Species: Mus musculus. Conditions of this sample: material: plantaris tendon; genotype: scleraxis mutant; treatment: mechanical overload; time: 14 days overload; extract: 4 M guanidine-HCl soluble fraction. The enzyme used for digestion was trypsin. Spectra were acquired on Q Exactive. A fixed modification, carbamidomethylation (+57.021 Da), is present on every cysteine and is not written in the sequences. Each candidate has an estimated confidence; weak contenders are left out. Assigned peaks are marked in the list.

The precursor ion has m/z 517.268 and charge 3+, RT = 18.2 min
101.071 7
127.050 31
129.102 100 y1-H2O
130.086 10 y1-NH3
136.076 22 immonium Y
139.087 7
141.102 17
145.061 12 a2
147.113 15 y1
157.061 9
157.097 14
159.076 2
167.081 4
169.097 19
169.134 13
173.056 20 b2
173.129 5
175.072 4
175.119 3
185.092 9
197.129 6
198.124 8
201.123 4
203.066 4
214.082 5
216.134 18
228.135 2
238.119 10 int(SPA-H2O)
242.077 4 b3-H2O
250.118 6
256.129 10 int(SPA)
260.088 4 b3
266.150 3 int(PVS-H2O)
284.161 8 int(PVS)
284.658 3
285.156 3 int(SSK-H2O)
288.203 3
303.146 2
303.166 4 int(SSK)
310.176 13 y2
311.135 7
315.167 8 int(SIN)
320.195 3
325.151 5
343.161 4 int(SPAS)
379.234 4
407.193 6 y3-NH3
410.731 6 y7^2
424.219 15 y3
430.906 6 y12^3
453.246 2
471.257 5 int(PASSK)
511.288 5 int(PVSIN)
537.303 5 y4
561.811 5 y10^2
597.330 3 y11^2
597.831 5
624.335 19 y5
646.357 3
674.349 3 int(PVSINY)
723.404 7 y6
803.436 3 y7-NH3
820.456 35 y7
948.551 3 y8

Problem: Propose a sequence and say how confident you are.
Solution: GDSPASSKPVSINYK (confidence 99%)